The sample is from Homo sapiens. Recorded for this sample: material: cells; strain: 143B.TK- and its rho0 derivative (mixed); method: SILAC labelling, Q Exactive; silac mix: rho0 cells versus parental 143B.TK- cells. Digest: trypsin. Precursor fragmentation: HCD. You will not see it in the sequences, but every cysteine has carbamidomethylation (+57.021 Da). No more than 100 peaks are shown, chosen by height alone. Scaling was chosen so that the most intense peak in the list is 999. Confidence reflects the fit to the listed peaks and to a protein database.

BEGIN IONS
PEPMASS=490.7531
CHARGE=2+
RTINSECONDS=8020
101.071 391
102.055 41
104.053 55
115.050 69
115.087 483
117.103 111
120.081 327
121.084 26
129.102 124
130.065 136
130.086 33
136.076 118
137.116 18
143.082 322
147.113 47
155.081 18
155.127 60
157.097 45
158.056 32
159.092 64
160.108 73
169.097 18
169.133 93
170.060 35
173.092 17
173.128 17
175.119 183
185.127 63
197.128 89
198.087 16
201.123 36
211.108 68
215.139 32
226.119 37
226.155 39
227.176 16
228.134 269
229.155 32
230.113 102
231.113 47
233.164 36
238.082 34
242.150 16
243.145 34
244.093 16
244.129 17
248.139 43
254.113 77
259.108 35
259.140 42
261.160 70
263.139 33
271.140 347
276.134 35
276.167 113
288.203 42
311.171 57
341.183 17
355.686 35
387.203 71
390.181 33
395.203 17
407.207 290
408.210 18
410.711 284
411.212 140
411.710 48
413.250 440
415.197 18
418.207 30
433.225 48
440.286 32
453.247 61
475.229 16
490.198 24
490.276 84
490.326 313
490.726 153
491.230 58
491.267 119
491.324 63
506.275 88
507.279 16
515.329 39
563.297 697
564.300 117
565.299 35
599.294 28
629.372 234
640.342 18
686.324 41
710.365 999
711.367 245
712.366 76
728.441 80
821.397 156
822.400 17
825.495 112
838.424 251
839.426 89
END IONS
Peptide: [+43.0058]-VQFGVMTR
Confidence: 0.99
PTMs: carbamylation on the N-terminus
Theoretical neutral mass: 979.4909 Da
Precursor error: +0.7 ppm
Share of listed intensity explained: 60%
Protein match: Hepatocyte growth factor-regulated tyrosine kinase substrate (HGS, O14964)
Location: 171-178
Protein's organism: Homo sapiens
Order taken from the database: none
Marked peaks: 175.12 = y1; 276.17 = y2; 407.21 = y3; 506.28 = y4; 563.30 = y5; 710.37 = y6; 355.69 = y6++; 838.42 = y7; 143.08 = b1; 271.14 = b2; 418.21 = b3; 475.23 = b4; 259.14 = y2-NH3; 390.18 = y3-NH3; 821.40 = y7-NH3; 410.71 = y7-H2O++; 254.11 = b2-NH3; 115.09 = a1; 243.15 = a2; 129.10 = int GV-CO; 157.10 = int GV; 248.14 = int QF-CO; 276.13 = int QF; 101.07 = immonium Q; 104.05 = immonium M; 120.08 = immonium F; 121.08 = immonium F iso1; 408.21 = y3 iso1; 411.21 = y7-H2O++ iso1; 411.71 = y7-H2O++ iso2; 507.28 = y4 iso1; 564.30 = y5 iso1; 565.30 = y5 iso2; 711.37 = y6 iso1; 712.37 = y6 iso2; 822.40 = y7-NH3 iso1; 839.43 = y7 iso1